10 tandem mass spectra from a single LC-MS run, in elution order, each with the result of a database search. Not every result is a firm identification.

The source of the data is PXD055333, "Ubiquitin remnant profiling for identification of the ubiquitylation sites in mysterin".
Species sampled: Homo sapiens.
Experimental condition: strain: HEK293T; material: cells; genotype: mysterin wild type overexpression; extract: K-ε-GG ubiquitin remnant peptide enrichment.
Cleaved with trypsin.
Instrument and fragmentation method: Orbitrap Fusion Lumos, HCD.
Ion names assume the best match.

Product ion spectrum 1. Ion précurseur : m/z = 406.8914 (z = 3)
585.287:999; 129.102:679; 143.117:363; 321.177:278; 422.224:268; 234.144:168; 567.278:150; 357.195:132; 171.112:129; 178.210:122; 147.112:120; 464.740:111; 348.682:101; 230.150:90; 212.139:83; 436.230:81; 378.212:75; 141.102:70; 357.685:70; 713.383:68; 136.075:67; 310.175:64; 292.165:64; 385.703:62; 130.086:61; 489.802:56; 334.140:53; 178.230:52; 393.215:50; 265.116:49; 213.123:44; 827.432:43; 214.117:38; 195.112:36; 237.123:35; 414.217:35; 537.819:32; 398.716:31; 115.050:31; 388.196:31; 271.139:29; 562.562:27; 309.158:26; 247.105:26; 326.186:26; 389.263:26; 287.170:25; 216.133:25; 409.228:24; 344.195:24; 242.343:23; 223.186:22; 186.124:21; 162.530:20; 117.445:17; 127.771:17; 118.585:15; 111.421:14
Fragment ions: none
Call: not identified

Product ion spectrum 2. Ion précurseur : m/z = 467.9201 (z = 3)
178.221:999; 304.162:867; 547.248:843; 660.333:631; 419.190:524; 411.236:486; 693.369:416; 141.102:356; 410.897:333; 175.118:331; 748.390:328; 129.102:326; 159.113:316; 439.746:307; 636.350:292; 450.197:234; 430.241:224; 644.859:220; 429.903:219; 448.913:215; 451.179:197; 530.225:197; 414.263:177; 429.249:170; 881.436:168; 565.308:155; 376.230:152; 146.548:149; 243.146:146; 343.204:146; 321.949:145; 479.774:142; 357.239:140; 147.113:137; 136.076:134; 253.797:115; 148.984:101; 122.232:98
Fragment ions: y1 = 175.118, y2 = 304.162, y3 = 419.190, y4 = 547.248, y5 = 660.333, b3 = 429.249, y4-17 = 530.225, b3-18 = 411.236
Call: K(gg)SVAK(gg)LQDER [fairly high, 90%]

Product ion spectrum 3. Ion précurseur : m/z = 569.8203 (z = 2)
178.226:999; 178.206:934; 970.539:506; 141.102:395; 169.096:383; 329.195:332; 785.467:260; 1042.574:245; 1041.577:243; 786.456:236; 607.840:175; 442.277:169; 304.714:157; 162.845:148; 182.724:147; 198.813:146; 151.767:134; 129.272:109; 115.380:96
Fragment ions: y3 = 329.195, y4 = 442.277, y6 = 785.467, y8 = 970.539, y9 = 1041.577, b2 = 169.096, a2 = 141.102, y9 13C = 1042.574
Call: PAANTK(gg)IGPR [high, 99%]
Protein's organism: Homo sapiens

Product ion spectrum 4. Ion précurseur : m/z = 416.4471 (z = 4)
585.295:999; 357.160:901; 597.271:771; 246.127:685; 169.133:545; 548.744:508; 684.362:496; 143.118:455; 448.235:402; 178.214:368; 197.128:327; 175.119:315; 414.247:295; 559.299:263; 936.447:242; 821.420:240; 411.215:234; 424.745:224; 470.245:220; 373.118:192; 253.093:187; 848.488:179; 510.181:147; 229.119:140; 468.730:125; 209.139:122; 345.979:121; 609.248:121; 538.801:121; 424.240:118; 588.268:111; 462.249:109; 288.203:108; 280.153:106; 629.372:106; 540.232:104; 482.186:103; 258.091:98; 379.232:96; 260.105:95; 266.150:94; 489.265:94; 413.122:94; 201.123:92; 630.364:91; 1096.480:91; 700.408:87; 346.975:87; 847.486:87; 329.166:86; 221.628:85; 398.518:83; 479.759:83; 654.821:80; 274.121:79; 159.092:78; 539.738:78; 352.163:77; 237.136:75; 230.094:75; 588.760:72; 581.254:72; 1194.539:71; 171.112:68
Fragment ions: y1 = 175.119, y2 = 288.203, y3 = 448.235, y4 = 585.295, y5 = 684.362, y6 = 821.420, y6^2 = 411.215, y7 = 936.447, y7^2 = 468.730, y8 = 1096.480, y8^2 = 548.744, y9^2 = 597.271, y9^3 = 398.518, b2 = 197.128, b3 = 357.160, b4 = 470.245, y8-17^2 = 540.232, y9-18^2 = 588.268, y9-17^2 = 588.760, a2 = 169.133, a3 = 329.166, HV-28 internal = 209.139, HV internal = 237.136, C(cam)L-28 internal = 246.127, DH internal = 253.093, PC(cam) internal = 258.091, VC(cam) internal = 260.105, C(cam)L internal = 274.121, DHV internal = 352.163, PC(cam)D internal = 373.118, C(cam)DH internal = 413.122, PC(cam)DH internal = 510.181, PC(cam)DHV internal = 609.248
Call: PVC(cam)LPC(cam)DHVHC(cam)LR [high, 99%]
Protein's organism: Homo sapiens

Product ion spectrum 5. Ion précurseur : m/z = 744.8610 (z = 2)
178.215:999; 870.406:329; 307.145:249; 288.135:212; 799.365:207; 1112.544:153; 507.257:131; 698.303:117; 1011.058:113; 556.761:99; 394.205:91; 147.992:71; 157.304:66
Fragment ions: y2 = 307.145, y4 = 507.257, y6 = 799.365, y7 = 870.406, y8 = 1112.544, b3-18 = 288.135
Call: ASFAK(gg)AYETVC(cam)K [fairly high, 90%]
Protein's organism: Homo sapiens

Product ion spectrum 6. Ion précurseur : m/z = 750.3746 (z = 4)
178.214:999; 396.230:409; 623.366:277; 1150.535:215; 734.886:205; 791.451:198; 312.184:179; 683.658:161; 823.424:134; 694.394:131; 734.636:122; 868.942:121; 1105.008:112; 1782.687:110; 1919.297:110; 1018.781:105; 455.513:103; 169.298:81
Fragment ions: y4 = 623.366, y4^2 = 312.184, y5 = 694.394, y6 = 791.451, y6^2 = 396.230, y9 = 1150.535
Call: M(ox)PLK(gg)TLHPLLEDGC(cam)IEDDPAPHK(gg)K [very low, 30%]

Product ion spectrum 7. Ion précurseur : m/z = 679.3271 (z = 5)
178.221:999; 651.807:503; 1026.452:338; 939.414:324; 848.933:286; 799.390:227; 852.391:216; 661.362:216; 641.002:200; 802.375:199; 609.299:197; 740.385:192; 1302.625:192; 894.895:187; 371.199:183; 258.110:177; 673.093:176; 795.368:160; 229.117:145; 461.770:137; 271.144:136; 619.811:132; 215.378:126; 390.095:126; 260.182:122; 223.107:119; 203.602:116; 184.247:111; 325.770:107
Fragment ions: y5 = 609.299, y7 = 795.368, y8 = 852.391, y9 = 939.414, y10 = 1026.452, b6 = 740.385, b12^2 = 661.362
Call: VK(gg)GHFGPINSVAFHPDGK(gg)SYSSGGEDGYVR [very low, 35%]

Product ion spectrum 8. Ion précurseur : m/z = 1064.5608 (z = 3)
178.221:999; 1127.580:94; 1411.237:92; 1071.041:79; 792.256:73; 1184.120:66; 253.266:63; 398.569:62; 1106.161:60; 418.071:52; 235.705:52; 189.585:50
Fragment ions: y19^2 = 1071.041, y20^2 = 1127.580, y21^2 = 1184.120
Call: AGDQPLK(gg)IISSDSTGQLHLLMVNETRPR with an M+1 precursor [low, 60%]

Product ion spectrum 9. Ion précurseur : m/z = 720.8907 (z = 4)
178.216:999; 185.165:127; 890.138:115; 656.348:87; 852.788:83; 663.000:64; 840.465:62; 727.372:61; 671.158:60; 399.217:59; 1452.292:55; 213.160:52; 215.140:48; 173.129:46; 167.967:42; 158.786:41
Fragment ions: y3 = 399.217, y6 = 656.348, y7 = 727.372, y8 = 840.465, b2 = 213.160, a2 = 185.165
Call: IVLGGTTVHNTK(gg)SFLEEVLASGLHSR with an M+1 precursor [low, 60%]

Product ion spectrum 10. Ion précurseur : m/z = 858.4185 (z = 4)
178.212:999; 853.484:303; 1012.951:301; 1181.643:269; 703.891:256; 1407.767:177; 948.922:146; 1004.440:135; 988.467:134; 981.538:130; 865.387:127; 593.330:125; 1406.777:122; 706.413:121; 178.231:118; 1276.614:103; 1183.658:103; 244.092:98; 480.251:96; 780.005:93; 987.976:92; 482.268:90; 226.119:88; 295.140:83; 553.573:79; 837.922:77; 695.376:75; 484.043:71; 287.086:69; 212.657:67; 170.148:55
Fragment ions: y4 = 480.251, y5 = 593.330, y6 = 706.413, y7 = 853.484, y8 = 981.538, y10 = 1181.643, y12 = 1406.777, y12^2 = 703.891, b2 = 244.092, b8 = 865.387, b15^2 = 948.922, b16^2 = 1012.951, y8-18^2 = 482.268, y12-17^2 = 695.376, b16-17^2 = 1004.440, QP internal = 226.119
Call: DQN(deam)GNHVVQK(gg)C(cam)IEC(cam)VQPQSLQFIIDAFK [medium, 70%] or DQNGN(deam)HVVQK(gg)C(cam)IEC(cam)VQPQSLQFIIDAFK [very low, 15%]